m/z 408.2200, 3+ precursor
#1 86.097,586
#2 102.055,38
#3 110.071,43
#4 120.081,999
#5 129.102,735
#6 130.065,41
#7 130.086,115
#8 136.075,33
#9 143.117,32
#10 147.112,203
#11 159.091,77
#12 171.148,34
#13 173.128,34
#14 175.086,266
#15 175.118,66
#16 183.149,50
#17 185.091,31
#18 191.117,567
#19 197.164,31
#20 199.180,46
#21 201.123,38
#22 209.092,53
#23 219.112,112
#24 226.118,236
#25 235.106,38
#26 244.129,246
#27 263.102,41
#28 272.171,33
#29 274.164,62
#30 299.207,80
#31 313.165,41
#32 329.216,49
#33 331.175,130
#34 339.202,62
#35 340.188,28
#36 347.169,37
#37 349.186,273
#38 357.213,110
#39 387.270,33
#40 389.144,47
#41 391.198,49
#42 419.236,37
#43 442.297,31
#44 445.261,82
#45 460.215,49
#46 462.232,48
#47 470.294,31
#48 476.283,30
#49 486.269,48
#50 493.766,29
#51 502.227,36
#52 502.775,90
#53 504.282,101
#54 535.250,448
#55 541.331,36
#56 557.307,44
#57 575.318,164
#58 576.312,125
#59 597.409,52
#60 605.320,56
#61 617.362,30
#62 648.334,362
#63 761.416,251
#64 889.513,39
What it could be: {"AFDKIIGEW(+15.99)K": 0.90}
Matched intensity: 78%; Bond coverage: 8 of 9; Neutral mass: 1221.638 Da
Fragment matches: 147.112 [y1], 349.186 [y2], 535.250 [y4], 648.334 [y5], 761.416 [y6], 889.513 [y7], 445.261 [y7++], 502.775 [y8++], 576.312 [y9++], 219.112 [b2], 462.232 [b4], 575.318 [b5], 129.102 [y1-H2O], 130.086 [y1-NH3], 331.175 [y2-H2O], 460.215 [y3-H2O], 493.766 [y8-H2O++], 557.307 [b5-H2O], 191.117 [a2], 235.106 [internal FD-CO], 244.129 [internal DK], 263.102 [internal FD], 357.213 [internal DKI], 389.144 [internal GEW(+15.99)], 391.198 [internal FDK], 470.294 [internal DKII], 502.227 [internal IGEW(+15.99)], 504.282 [internal FDKI], 86.097 [imm L/I], 102.055 [imm E], 120.081 [imm F], 159.091 [imm W]

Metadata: Sample origin: Nasonia vitripennis. The proteins underwent trypsin digestion. The instrument was Q Exactive HF.